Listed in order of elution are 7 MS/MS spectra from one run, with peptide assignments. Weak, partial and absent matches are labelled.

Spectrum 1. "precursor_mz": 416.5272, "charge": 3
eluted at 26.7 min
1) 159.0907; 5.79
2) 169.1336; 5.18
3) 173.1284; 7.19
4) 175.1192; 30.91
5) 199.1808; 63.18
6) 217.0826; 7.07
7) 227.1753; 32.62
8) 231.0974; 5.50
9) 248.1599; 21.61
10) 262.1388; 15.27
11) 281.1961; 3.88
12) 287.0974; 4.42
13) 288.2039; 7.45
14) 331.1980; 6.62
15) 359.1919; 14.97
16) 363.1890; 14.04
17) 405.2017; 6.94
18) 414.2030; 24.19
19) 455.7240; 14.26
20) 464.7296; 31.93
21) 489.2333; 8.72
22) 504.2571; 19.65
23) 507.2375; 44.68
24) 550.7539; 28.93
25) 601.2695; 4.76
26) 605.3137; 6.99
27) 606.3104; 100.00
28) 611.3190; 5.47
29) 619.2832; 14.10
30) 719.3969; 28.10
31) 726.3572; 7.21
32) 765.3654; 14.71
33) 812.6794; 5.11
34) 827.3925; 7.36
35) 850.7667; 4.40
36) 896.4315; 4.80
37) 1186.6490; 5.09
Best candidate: FGDTTDH[Carbamidomethyl]IER - 0.70 / FGDTTDHIE[Carbamidomethyl]R - 0.05
The fragments leave the site open.
Identified fragments, assuming the first:
ion	m/z
y1	175.1192
y4	611.3190
y5	726.3572
y6	827.3925
y6²⁺	414.2030
y7²⁺	464.7296
y9²⁺	550.7539
y6-H2O²⁺	405.2017
y7-H2O²⁺	455.7240

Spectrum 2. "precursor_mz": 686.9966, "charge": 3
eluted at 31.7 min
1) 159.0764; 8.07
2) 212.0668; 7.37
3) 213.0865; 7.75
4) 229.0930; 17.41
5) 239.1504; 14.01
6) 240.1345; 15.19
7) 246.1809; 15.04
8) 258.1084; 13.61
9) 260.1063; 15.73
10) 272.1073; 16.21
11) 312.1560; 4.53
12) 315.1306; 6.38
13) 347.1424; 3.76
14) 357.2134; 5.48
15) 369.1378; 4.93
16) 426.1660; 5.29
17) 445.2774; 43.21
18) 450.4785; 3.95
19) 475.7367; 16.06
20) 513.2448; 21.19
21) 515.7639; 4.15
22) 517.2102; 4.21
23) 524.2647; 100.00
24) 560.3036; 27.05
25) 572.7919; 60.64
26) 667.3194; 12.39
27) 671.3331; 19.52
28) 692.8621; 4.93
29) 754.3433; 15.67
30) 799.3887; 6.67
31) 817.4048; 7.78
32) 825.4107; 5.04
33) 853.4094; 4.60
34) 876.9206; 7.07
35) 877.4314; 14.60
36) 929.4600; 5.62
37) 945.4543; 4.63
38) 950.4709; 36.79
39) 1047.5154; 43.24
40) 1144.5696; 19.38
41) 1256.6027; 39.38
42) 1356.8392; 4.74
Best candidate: ASMQEQKPDVQEQN[Deamidated]AQVK - 0.90
Precursor error: -0.4 ppm
Identified fragments:
ion	m/z
y2	246.1809
y4	445.2774
y5	560.3036
y7	817.4048
y8	945.4543
y11	1256.6027
y12²⁺	692.8621
b2	159.0764
y3-NH3	357.2134
y6-NH3	671.3331
y7-H2O	799.3887
y15-NH3²⁺	876.9206
b3-H2O	272.1073
int. PDV	312.1560
int. QN[Deamidated]A	315.1306
int. MQEQ	517.2102

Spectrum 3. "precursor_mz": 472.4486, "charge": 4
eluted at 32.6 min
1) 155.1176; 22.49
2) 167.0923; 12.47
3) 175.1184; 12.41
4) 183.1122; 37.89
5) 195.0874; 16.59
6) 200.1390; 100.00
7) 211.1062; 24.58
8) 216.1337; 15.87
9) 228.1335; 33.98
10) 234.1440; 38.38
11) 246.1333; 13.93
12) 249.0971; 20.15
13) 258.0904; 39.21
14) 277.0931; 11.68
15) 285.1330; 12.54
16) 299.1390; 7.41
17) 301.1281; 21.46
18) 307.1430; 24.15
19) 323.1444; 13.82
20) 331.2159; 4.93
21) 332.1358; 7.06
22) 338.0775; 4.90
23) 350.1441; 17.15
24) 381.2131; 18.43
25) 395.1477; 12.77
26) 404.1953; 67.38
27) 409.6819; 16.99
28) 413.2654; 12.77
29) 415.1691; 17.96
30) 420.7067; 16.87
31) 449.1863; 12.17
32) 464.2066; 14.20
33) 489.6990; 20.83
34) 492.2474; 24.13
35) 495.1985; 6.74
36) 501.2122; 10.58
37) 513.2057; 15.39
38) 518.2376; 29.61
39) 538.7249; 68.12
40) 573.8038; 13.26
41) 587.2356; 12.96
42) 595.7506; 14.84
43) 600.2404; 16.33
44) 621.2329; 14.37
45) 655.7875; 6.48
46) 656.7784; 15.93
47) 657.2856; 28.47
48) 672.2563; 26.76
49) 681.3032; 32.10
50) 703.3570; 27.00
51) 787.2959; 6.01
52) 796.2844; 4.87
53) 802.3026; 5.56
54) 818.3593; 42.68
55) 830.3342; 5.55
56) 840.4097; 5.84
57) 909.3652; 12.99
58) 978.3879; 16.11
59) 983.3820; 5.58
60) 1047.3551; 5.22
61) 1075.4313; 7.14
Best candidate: M[Oxidation]EHYYC[Carbamidomethyl]FHGHQFSK - 0.65 / MEH[Oxidation]YYC[Carbamidomethyl]FHGHQFSK - 0.15
The fragments leave the site open.
Identified fragments, assuming the first:
ion	m/z
y2	234.1440
y3	381.2131
y6	703.3570
y7	840.4097
y7²⁺	420.7067
y10²⁺	655.7875
b7	1047.3551
b9²⁺	621.2329
y2-H2O	216.1337
y4-NH3	492.2474
y4-H2O²⁺	246.1333
b3-CH4SO	350.1441
b4-CH4SO	513.2057

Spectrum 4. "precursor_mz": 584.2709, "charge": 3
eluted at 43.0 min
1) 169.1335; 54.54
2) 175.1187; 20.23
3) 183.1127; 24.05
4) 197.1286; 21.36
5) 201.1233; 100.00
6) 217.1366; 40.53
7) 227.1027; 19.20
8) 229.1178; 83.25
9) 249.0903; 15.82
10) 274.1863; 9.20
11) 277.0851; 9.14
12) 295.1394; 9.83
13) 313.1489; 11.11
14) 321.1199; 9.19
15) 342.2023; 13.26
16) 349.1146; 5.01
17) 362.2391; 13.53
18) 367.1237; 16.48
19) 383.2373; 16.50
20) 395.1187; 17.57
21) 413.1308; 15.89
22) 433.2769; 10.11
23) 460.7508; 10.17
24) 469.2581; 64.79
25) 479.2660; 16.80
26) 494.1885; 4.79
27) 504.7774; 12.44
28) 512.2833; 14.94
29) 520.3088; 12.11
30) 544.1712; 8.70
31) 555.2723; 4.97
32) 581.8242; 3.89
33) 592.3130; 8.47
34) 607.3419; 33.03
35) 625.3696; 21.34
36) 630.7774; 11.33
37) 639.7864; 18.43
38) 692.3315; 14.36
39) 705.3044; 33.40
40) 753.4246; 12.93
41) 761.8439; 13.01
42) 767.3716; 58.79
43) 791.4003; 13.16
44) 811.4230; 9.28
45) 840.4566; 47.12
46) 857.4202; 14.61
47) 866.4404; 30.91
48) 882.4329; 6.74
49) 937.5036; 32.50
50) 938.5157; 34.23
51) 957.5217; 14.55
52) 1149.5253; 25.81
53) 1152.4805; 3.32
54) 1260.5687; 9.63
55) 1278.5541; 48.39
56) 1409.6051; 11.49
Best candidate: VELMEN[Ammonia-loss]GEVC[Carbamidomethyl]SSASKK - 0.70
Identified fragments:
ion	m/z
y3	362.2391
y4	433.2769
y5	520.3088
y6	607.3419
y7	767.3716
y8	866.4404
y11	1149.5253
y12	1278.5541
y12²⁺	639.7864
y13	1409.6051
y13²⁺	705.3044
y14²⁺	761.8439
b2	229.1178
b3	342.2023
y12-H2O²⁺	630.7774
a2	201.1233
int. EN[Ammonia-loss]GE	413.1308

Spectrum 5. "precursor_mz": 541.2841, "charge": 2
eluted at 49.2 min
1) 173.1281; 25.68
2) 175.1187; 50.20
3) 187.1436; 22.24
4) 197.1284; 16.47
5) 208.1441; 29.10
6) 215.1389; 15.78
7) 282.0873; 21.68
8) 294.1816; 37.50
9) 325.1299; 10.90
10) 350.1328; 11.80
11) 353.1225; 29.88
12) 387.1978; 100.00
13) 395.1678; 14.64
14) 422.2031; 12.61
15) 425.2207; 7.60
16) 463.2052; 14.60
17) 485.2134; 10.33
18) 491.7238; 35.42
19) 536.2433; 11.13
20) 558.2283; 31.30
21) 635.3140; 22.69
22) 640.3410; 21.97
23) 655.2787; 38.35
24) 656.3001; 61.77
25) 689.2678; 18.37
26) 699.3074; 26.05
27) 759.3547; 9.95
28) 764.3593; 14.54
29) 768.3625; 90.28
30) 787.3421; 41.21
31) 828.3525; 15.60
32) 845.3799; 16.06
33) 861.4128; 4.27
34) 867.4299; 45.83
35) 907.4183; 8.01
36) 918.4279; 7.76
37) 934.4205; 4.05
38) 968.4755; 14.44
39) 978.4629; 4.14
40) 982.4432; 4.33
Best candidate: LTVLH[Oxidation]DPDR - 0.75
Identified fragments:
ion	m/z
y1	175.1187
y3	387.1978
y5	655.2787
y6	768.3625
y7	867.4299
y8	968.4755
b2	215.1389
b2-H2O	197.1284
a2	187.1436

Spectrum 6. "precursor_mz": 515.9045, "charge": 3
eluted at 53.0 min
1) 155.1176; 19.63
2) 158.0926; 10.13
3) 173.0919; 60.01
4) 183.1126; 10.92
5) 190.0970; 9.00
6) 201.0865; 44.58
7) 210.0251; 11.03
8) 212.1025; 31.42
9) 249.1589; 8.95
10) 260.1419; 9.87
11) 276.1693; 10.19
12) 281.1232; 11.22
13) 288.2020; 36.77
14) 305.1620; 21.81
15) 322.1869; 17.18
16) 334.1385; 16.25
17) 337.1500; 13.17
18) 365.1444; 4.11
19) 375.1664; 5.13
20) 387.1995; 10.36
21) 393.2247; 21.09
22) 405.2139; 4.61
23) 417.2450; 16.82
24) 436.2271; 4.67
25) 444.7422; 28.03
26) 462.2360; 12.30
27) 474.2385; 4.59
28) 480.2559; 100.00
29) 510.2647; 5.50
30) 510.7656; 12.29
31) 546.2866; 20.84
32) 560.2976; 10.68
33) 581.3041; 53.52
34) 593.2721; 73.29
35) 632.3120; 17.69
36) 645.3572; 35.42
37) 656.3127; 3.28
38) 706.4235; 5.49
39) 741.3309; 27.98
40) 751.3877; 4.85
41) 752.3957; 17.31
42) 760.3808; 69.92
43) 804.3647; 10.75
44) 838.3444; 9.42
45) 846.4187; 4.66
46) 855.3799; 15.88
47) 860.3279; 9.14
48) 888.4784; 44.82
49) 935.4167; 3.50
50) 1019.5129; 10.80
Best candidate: KFEGMPNC[Carbamidomethyl]TSAFR picked at isotope +1 - 0.99
Identified fragments:
ion	m/z
y2	322.1869
y3	393.2247
y4	480.2559
y5	581.3041
y6	741.3309
y7	855.3799
b2	276.1693
b3	405.2139
b4	462.2360
b5	593.2721
b7	804.3647
y1-NH3	158.0926
y2-NH3	305.1620
y7-NH3	838.3444
y8-NH3	935.4167
b3-H2O	387.1995
b6-NH3²⁺	337.1500
int. PN	212.1025
int. FEG	334.1385

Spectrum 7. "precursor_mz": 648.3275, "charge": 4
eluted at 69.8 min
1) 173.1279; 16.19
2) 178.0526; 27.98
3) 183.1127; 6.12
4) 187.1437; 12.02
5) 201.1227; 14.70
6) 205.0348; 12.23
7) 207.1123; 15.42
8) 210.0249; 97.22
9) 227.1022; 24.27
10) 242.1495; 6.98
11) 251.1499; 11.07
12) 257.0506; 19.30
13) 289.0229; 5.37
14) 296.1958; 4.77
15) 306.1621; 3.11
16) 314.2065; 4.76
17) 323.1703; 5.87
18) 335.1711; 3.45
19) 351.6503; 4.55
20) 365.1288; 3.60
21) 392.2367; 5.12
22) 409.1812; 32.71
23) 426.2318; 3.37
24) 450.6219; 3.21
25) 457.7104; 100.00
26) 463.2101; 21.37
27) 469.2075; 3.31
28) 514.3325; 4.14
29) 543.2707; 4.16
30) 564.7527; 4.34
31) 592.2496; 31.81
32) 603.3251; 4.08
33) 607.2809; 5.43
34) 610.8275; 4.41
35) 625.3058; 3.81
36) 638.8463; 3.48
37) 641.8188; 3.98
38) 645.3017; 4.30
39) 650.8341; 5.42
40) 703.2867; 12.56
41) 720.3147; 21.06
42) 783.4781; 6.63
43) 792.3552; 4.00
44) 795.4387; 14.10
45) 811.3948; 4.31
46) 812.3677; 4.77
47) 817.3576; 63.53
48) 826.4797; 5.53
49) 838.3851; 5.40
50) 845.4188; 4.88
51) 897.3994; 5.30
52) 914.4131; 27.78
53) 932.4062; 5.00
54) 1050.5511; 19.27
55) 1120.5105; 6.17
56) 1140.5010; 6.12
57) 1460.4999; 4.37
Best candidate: VTIQTELHQPSTLPEPPQEGAC[Carbamidomethyl]R picked at isotope +2 - 0.90
Identified fragments:
ion	m/z
y4	463.2101
y5	592.2496
y6	720.3147
y7	817.3576
y7²⁺	409.1812
y8	914.4131
y8²⁺	457.7104
y10	1140.5010
b2	201.1227
b3	314.2065
b9	1050.5511
y6-NH3	703.2867
y6-H2O²⁺	351.6503
y8-NH3	897.3994
b2-H2O	183.1127
b3-H2O	296.1958
a2	173.1279
int. PE	227.1022
int. IQ	242.1495
int. LH	251.1499
int. PPQ	323.1703

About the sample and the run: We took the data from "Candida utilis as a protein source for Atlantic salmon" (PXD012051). Sample source (organism): Salmo salar. Proteolysis was carried out with trypsin. Spectra from Q Exactive.